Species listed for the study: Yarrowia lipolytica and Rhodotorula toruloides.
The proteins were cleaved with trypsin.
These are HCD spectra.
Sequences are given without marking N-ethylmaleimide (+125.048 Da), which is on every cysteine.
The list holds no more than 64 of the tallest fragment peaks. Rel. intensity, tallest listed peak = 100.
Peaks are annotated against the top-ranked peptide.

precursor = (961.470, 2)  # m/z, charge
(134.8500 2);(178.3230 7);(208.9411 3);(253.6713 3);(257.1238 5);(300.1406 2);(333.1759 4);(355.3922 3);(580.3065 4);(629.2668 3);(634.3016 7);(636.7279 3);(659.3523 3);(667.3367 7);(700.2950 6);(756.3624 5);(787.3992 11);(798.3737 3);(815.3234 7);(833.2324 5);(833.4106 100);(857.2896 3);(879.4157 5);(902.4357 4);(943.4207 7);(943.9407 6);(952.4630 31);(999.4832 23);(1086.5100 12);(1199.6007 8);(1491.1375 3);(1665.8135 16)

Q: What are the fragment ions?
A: y5 at 659.3523; y6 +Q at 787.3992; y7 +D at 902.4357; y8 +P at 999.4832; y9 +S at 1086.5100; y10 +L at 1199.6007; y13++ +PSQ at 756.3624; y15 +PG at 1665.8135; y15++ at 833.4106; b2 +QQ at 257.1238; precursor-H2O++ at 952.4630; PGPSQL internal at 580.3065

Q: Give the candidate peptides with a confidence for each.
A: QQPGPSQLSPDQQQEVR, probability 0.99

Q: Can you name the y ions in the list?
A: y5, y6, y7, y8, y9, y10, y13 and y15.

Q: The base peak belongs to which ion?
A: The signal at m/z 833.4106 is annotated y15++: the last 15 residues (PGPSQLSPDQQQEVR), charge 2+.